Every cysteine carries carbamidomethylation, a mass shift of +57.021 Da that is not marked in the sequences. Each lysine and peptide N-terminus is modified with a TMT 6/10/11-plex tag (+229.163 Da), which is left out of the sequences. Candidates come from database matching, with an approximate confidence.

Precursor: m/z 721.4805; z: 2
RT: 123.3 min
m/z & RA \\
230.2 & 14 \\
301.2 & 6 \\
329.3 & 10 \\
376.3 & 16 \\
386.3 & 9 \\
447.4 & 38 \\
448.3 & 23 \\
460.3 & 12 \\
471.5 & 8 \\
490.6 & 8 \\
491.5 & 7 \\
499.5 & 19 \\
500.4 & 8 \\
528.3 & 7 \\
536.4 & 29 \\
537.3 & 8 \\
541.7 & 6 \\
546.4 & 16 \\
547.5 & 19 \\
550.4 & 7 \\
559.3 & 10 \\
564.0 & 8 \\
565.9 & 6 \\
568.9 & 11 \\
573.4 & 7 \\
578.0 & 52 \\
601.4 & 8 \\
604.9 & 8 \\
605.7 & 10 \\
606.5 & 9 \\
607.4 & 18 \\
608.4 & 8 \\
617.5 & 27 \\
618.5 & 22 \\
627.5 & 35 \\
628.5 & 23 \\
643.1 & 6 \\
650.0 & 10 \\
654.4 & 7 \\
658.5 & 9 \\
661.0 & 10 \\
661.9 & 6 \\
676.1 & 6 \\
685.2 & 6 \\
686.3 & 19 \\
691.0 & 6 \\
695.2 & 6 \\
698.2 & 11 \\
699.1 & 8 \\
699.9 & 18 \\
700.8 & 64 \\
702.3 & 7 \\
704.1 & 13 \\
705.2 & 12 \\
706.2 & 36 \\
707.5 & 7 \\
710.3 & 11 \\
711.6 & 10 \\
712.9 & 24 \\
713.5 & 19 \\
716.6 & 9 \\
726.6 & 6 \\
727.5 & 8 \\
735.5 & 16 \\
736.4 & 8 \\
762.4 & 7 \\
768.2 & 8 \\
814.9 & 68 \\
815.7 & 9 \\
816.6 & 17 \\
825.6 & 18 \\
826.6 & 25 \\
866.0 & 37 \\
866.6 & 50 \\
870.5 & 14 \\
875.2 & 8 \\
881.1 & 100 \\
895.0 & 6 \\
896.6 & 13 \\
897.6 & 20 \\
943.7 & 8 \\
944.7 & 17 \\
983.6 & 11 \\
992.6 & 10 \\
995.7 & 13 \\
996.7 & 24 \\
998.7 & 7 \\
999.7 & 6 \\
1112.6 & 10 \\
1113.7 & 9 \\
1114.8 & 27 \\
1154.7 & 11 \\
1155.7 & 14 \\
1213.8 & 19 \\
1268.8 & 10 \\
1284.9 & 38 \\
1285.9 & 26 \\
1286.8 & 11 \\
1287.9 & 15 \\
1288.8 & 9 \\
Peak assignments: y2 at 447.4 | y3 at 546.4 | y4 at 617.5 | y5 at 716.6 | y7 at 943.7 | b1 at 329.3 | b2 at 386.3 | b3 at 499.5 | b4 at 627.5 | b5 at 726.6 | b6 at 825.6 | b7 at 896.6 | b8 at 995.7 | y3-H2O at 528.3 | a1 at 301.2 | a3 at 471.5 | b3+i at 500.4
Possible sequences:
1. VGLQVVAVKA (90%)
Molecular formula: C61[13C]8H122N14[15N]2O16 | Explained intensity: 16% | Source protein: 60 kDa heat shock protein, mitochondrial (HSPD1, P10809) | Position in protein: 293-302 | Organism: Homo sapiens | Peptide ends: one end was not made by the enzyme

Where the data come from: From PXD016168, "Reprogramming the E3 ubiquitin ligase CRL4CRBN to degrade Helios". Sample from Homo sapiens. Sample details: run type: fraction series; strain: Jurkat; material: cells; health: T-cell acute lymphoblastic leukemia cell line; time: 4 hours; tmt channels: vehicle (DMSO) x3, ALV1 1 µM, ALV2 1 µM; fraction: 19. Proteolysis: trypsin. These are CID spectra acquired on Orbitrap Fusion Lumos. MS2 resolution: low (0.5 m/z tolerance).